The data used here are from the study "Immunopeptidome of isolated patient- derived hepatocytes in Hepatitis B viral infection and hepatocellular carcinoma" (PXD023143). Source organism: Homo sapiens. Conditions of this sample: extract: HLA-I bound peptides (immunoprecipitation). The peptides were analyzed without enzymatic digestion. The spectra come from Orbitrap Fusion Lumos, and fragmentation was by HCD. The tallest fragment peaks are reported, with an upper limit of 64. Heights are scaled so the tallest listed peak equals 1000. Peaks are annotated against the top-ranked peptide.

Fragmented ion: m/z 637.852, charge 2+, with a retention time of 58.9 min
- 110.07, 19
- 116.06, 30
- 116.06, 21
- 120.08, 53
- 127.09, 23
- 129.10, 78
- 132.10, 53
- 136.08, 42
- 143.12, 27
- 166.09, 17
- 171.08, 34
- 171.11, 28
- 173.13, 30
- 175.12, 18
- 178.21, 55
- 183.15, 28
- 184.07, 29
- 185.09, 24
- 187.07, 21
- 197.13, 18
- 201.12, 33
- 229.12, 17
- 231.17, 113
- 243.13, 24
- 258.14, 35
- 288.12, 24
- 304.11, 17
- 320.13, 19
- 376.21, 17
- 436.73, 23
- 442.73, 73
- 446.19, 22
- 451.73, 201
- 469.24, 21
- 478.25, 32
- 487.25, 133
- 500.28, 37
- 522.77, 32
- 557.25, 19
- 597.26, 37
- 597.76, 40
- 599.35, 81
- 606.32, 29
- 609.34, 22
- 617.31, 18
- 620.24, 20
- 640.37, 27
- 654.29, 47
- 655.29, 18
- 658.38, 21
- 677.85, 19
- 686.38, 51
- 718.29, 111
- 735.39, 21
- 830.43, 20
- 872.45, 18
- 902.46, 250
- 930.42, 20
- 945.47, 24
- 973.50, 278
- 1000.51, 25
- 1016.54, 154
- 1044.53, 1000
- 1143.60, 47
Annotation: 132.10 is y1, 143.12 is internal AV-CO, 171.11 is internal AV, 187.07 is internal DA, 201.12 is internal EV-CO, 229.12 is internal EV, 231.17 is y2, 243.13 is internal IE, 288.12 is internal TDA, 304.11 is internal STD, 442.73 is b8-H2O 2+, 451.73 is b8 2+, 478.25 is b9-H2O 2+, 487.25 is b9 2+, 500.28 is b4, 522.77 is b10 2+, 599.35 is b5, 686.38 is b6, 902.46 is b8, 973.50 is b9, 1016.54 is a10, 1044.53 is b10, 1143.60 is b11
Best candidate: TRIEVSTDAAVL
Reliability: confident
Molecular formula: C54H95N15O20 | Theoretical neutral mass: 1273.6878 Da | Matched intensity: 69% | Cleavages seen: 7 of 11 | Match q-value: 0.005 | Protein: SPATS2-like protein (SPATS2L, Q9NUQ6) | Neutral mass: 1273.689 Da